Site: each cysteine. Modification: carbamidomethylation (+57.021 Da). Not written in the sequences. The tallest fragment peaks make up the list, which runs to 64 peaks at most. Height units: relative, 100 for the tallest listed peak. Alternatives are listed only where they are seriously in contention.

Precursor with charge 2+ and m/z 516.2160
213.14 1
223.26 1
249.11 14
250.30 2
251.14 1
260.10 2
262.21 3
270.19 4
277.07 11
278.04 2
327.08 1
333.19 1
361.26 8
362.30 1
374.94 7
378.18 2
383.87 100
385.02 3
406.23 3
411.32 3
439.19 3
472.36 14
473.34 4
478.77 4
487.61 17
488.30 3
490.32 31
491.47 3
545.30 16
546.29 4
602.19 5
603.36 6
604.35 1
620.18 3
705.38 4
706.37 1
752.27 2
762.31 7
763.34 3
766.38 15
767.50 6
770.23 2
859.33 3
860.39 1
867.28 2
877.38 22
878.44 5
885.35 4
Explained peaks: {"y2 +DK": 262.21, "y4 +PW": 545.30, "y5 +C": 705.38, "y6 +G": 762.31, "y7 +N[+0.9840]": 877.38, "y7^2+": 439.19, "y8^2+ +P": 487.61, "b3 +GPN[+0.9840]": 270.19, "b8": 885.35, "y7-H2O": 859.33, "b7-H2O": 752.27, "y4 13C": 546.29, "y5 13C": 706.37, "y6 13C": 763.34, "y7 13C": 878.44}
Shortlist: {"GPN[+0.9840]GCPWDK": "near certain"}
Formula: C44H62N12O15S; Theoretical neutral mass: 1030.4178 Da; Precursor error: -0.4 ppm; Bonds covered: 7 of 8; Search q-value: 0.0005; Precursor neutral mass: 1030.417 Da

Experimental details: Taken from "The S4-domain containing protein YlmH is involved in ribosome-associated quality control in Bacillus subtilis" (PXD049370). The sample was taken from Bacillus subtilis subsp. subtilis str. 168. Sample conditions: strain: 168; material: cells; medium: LB; extract: anti-FLAG affinity pull-down, in-gel tryptic digest. The peptides come from proteins digested with trypsin. Instrument of acquisition: Q Exactive Plus. Fragments were measured at unit resolution, so match them within 0.5 m/z.